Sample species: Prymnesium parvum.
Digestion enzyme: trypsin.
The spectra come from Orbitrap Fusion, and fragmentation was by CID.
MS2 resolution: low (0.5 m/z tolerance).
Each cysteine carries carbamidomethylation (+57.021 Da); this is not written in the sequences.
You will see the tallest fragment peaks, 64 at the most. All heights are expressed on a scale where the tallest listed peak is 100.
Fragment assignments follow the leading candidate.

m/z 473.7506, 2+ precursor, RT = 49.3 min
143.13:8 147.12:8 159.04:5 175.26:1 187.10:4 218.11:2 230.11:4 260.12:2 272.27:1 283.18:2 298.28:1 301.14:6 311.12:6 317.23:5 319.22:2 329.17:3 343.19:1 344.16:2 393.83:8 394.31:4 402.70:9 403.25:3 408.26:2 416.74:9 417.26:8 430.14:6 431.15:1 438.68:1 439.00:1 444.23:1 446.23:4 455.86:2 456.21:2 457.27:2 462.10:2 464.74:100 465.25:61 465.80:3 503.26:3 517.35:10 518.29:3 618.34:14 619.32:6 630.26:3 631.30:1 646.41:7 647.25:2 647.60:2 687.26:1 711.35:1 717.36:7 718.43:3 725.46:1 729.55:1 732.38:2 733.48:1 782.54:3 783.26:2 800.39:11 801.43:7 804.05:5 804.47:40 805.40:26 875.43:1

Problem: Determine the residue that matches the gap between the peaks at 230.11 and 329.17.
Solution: The separation is 99.06, consistent with valine (V) at residue mass 99.07.

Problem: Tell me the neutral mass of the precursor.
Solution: 945.487 Da, the result of (m/z minus 1.00728) times 2.

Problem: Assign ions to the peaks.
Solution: 147.12 y1 | 218.11 y2 | 317.23 y3 | 503.26 y4 | 618.34 y5 | 717.36 y6 | 804.47 y7 | 402.70 y7(2+) | 143.13 b2 | 230.11 b3 | 329.17 b4 | 630.26 b6 | 800.39 b8 | 311.12 b4-H2O | 782.54 b8-H2O | 464.74 prec-H2O(2+) | 159.04 imm(W) | 619.32 y5 13C | 631.30 b6 13C | 718.43 y6 13C | 801.43 b8 13C | 805.40 y7 13C

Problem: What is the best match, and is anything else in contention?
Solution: AASVDWVAK, 99%